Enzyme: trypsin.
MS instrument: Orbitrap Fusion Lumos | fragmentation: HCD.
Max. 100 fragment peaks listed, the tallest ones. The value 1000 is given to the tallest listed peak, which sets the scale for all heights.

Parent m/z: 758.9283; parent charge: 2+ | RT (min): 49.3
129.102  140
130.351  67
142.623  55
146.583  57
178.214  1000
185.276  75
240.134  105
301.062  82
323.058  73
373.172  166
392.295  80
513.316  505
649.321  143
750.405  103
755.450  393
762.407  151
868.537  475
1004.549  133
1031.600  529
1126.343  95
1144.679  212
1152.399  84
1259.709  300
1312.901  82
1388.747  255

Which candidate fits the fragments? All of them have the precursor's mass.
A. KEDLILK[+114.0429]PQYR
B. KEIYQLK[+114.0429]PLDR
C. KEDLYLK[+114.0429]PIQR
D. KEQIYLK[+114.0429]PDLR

C
Matching the b and y ions to the spectrum gives 5 for A, 2 for B, 11 for C and 2 for D.

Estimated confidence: firm
Labelled peaks: [(513.316, "y4"), (755.450, "y5"), (868.537, "y6"), (1031.600, "y7"), (1144.679, "y8"), (1259.709, "y9"), (1388.747, "y10"), (373.172, "b3"), (649.321, "b5"), (762.407, "b6"), (1004.549, "b7"), (240.134, "b2-H2O"), (750.405, "parent-NH3^2+")]